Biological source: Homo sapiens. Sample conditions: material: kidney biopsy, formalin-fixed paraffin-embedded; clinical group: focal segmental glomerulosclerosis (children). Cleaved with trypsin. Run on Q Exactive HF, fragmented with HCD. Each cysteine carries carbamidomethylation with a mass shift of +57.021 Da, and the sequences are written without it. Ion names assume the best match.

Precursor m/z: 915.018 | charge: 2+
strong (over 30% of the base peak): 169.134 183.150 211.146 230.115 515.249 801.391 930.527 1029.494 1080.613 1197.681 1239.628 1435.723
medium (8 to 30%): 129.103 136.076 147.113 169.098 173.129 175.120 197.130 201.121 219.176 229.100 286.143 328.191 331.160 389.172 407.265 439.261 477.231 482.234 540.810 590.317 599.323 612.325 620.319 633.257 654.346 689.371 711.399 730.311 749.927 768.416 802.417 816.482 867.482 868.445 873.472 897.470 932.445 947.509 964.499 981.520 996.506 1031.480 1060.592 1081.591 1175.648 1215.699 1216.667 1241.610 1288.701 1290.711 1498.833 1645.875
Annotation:
147.11,y1 +K
816.48,y8
947.51,y9 +M
1060.59,y10 +L
1175.65,y11 +D
1288.70,y12 +L
1498.83,y14 +PL
749.93,y14^2
230.12,b2 +TQ
331.16,b3 +T
129.10,y1-H2O
201.12,y2-NH3
996.51,b9-NH3
Peptide: TQTPLLDLMSDALVLAK
P(correct): 99%
Modified residues: none; Elemental formula: C81H141N19O26S; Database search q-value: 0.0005; From protein: Glycylpeptide N-tetradecanoyltransferase 1 (NMT1, P30419); Residues: 427-443; Organism: Homo sapiens; Specificity: one end was not made by the enzyme; Order not fixed by the main ion series: T1-Q2, P4-L5, S10-A16